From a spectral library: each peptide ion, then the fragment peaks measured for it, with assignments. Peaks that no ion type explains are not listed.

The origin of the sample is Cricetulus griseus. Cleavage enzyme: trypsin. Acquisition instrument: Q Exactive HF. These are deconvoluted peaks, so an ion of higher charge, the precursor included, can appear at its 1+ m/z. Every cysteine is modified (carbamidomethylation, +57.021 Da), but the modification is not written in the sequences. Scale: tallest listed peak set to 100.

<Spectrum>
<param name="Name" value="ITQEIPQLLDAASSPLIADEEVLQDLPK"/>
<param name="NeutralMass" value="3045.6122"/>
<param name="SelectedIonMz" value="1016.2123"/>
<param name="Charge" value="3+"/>
<moz>147.113 183.149 197.129 211.144 215.139 226.119 226.155 230.113 244.165 258.108 325.188 339.202 343.197 357.176 357.251 359.155 371.192 444.245 452.289 454.228 472.235 557.329 567.313 583.314 585.323 600.338 638.350 713.422 812.491 923.520 941.536 1070.575 1185.599 1256.635 1369.721 1579.854</moz>
<ab>16 30 13 34 13 43 20 29 88 35 19 38 15 19 26 33 27 14 23 17 91 15 100 15 50 35 16 43 16 22 14 22 49 81 30 55</ab>
<ion>"y1" "internal IP-CO" "b2-H2O" "internal IP" "b2" "internal PQ" "y2-H2O" "internal TQ" "y2" "internal QE" "b3-H2O" "internal IPQ" "b3" "internal LQD" "y3" "internal TQE" "internal QEI" "a4" "internal IPQL" "b4-H2O" "b4" "a5" "b5-H2O" "y5-NH3" "b5" "y5" "internal PQLLDA" "y6" "y7" "b8" "y8" "y9" "y10" "y11" "y12" "y14"</ion>
</Spectrum>
Confidence in the match: 99%